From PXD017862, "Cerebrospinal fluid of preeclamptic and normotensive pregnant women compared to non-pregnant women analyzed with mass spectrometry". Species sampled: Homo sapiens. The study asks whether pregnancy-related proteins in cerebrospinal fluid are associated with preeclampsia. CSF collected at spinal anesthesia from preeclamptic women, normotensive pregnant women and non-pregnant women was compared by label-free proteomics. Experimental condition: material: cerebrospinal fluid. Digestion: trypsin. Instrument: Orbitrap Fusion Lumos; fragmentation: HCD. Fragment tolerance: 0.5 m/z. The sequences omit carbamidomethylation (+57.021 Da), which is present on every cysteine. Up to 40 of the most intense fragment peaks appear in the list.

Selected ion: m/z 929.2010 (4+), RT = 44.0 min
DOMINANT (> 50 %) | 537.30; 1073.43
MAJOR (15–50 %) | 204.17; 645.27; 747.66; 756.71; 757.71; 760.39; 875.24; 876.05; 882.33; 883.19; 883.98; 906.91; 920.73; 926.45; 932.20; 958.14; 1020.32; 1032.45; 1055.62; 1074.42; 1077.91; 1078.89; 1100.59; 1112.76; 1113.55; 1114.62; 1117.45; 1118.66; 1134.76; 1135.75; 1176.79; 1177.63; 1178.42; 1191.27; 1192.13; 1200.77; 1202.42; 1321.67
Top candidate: TGLEAISNHKETEEKTVSEALLMEPTDDGNTTPR [90%]
Modifications: none
Chemical formula: C154H253N43O61S
Theoretical neutral mass: 3712.7738 Da
Precursor mass error: +0.3 ppm
Backbone bonds with an ion: 8 of 33
Organism: Homo sapiens
Order not fixed by the main ion series: T1-A20, P25-T26, G29-R34
Annotation:
y10++: 537.30
y6+: 645.27
y7+: 760.39
y8+: 875.24
y10-H2O+: 1055.62
y10+: 1073.43
y10+ isotope: 1074.42
b20++: 1077.91
b21++: 1134.76
b22++: 1191.27
y11+: 1202.42